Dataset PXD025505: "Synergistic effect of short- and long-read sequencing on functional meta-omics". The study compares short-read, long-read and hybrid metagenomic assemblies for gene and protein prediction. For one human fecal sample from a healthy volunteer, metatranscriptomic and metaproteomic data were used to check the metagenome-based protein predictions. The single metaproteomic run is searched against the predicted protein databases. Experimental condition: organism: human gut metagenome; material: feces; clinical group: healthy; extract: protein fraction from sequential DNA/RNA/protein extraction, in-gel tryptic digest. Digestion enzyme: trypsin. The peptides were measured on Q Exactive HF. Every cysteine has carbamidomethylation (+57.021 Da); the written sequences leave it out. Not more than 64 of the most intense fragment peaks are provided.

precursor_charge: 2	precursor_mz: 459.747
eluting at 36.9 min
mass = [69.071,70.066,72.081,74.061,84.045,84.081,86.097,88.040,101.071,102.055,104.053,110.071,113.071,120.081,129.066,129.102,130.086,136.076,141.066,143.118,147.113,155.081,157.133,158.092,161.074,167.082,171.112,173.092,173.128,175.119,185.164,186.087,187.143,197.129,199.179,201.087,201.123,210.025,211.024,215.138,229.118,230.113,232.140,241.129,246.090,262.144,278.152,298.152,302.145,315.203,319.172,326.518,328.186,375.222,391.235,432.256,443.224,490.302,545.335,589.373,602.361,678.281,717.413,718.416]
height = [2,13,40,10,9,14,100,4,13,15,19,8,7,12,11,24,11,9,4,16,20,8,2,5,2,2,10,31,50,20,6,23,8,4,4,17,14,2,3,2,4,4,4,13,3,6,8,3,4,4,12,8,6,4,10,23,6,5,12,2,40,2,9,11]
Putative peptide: AGGMGLISGR - 0.99
Mods: none
Elemental formula: C37H67N13O12S
Monoisotopic mass: 917.4753 Da
Explained intensity: 37%
Bonds covered: 8 of 9
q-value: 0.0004
Neutral mass: 917.479 Da
Peak assignments: Imm-L/I 86.097, y(6) 602.361, y(4) 432.256, b(3) 186.087, y(1) 175.119, Imm-M 104.053, a(2) 101.071, y(3) 319.172, y(5) 545.335, b(2) 129.066, a(3) 158.092, y(3)-NH3 302.145, y(2) 232.140, GGM internal 246.090